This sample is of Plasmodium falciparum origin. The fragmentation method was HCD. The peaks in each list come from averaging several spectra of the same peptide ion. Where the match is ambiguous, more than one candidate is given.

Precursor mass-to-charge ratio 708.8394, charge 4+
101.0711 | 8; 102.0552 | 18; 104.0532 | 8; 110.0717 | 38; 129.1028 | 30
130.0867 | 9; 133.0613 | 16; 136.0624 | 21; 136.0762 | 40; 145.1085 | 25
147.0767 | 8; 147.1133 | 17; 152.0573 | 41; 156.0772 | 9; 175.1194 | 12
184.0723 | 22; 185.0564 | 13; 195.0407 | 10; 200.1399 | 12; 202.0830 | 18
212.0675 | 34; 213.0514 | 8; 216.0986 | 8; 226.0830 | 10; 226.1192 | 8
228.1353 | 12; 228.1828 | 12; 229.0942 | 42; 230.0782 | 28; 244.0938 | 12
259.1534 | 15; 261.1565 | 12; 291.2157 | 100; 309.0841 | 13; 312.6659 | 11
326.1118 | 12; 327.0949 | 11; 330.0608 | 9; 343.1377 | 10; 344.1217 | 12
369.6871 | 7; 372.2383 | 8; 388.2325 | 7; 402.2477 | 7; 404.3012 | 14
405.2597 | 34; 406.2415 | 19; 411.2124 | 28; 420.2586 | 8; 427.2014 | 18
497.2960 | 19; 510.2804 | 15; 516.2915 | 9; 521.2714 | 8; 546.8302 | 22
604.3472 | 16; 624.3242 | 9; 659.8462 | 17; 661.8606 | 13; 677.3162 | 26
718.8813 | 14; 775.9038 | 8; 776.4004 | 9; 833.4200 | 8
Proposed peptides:
  [iTRAQ4plex]-EHVNNDNSNNNNDDVSLK[iTRAQ4plex]DDK[iTRAQ4plex], 99%
Calculated monoisotopic mass: 2831.3283 Da
Explained intensity: 39%
Backbone bonds with an ion: 14 of 20
Order not shown by the fragments: E1-H2, N7-N10, S16-K18
Explained peaks: {"102.0552": "imm. E", "110.0717": "imm. H", "145.1085": "intact tag", "291.2157": "y1+", "312.6659": "b4++", "343.1377": "int(NNN)", "344.1217": "int(NND)", "369.6871": "b5++", "388.2325": "y2-H2O+", "406.2415": "y2+", "411.2124": "b2+", "427.2014": "b6++", "497.2960": "y6++", "510.2804": "b3+", "521.2714": "y3+", "546.8302": "y7++", "604.3472": "y8++", "624.3242": "b4+", "661.8606": "y9++", "718.8813": "y10++", "775.9038": "y11++", "776.4004": "y11++ isotope"}